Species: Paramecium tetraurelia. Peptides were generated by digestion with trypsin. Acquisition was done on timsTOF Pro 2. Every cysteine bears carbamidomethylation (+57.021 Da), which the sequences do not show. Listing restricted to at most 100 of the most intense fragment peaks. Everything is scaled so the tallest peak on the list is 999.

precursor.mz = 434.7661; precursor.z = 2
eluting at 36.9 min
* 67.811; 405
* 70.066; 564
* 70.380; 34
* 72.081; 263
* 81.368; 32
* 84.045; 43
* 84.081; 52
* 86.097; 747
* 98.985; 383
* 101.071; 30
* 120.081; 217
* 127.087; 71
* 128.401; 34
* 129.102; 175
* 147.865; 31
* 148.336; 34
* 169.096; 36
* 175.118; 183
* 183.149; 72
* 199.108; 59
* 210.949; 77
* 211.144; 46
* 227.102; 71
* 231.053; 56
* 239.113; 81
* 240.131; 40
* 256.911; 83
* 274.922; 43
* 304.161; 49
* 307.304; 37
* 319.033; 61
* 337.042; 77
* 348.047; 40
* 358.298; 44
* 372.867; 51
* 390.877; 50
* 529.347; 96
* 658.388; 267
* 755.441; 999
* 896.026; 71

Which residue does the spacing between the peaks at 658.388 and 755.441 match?
The spacing comes out at 97.053. That corresponds to proline (P), residue mass 97.053.

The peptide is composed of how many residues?
7 residues.

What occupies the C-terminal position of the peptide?
R, arginine.

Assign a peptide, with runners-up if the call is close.
1. LPEQLIR 0.90

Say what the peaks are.
755.441 -> y6, 86.097 -> imm L/I, 70.066 -> imm P, 658.388 -> y5, 175.118 -> y1, 529.347 -> y4, 183.149 -> a2, 227.102 -> int(PE), 199.108 -> int(PE-CO), 211.144 -> b2, 84.045 -> imm E-H2O, 101.071 -> imm Q

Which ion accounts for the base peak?
Assignment for m/z 755.441: y6, i.e. the last 6 residues (PEQLIR), charge 1+.

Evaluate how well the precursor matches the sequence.
Computed m/z 434.7662, giving -0.2 ppm error.

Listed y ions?
y1, y4, y5 and y6.

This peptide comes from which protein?
TATA-binding protein interacting (TIP20) domain-containing protein (GSPATT00005652001, A0BV39), residues 755 to 761.